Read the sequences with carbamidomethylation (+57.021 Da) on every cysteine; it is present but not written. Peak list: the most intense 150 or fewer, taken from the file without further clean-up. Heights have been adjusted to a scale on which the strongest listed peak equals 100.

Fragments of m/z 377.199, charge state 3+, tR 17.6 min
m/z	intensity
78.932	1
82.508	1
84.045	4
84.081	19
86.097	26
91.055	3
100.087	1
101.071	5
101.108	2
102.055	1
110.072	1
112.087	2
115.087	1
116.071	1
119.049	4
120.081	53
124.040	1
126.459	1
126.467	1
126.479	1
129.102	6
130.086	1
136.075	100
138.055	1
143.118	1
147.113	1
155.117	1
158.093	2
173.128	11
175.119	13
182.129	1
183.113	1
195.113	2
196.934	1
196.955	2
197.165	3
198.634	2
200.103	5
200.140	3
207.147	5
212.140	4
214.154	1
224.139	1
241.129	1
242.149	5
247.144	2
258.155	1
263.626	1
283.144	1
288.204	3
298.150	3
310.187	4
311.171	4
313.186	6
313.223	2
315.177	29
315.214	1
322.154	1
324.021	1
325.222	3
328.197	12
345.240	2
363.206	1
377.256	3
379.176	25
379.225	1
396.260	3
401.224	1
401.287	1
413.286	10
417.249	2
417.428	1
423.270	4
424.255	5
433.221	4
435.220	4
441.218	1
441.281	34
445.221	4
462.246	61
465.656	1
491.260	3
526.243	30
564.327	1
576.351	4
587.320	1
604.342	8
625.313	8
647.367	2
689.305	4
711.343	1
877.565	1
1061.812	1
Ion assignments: 175.119 [y1], 322.154 [y2], 379.176 [y3], 526.243 [y4], 263.626 [y4²⁺], 689.305 [y5], 200.140 [b2], 328.197 [b3], 441.281 [b4], 604.342 [b5], 158.093 [y1-NH3], 258.155 [y2-CH4SO], 315.177 [y3-CH4SO], 462.246 [y4-CH4SO], 625.313 [y5-CH4SO], 182.129 [b2-H2O], 183.113 [b2-NH3], 310.187 [b3-H2O], 311.171 [b3-NH3], 423.270 [b4-H2O], 424.255 [b4-NH3], 212.140 [b4-H2O²⁺], 587.320 [b5-NH3], 101.108 [a1], 413.286 [a4], 576.351 [a5], 200.103 [AQ internal], 214.154 [QI-CO internal], 242.149 [QI internal], 313.186 [AQI internal], 84.045 [imm(Q-NH3)], 84.081 [imm(K-NH3)], 86.097 [imm(L/I)], 101.071 [imm(Q)], 112.087 [imm(R-NH3)], 120.081 [imm(F)], 136.075 [imm(Y)]
Possible peptides: {"KAQIYFGM[+15.9949]R": "99%"}
Formula: C51H80N14O13S; Calculated mass: 1128.5750 Da; Explained intensity: 82%; Bonds covered: 7 of 8; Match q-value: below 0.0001; Source protein: STI1 domain-containing protein (SMACR_01394, A0A8S8ZUE7); Residues: 458-466

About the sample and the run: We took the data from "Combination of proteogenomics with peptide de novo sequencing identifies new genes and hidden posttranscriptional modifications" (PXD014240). organism=Sordaria macrospora. Experimental condition: strain: R19027 (wild type); genotype: wild type; genome: PRJNA391581; material: mycelium; time: 7 days; medium: BMM liquid medium; method: trypsin digestion, pH 8. Proteins were digested with trypsin.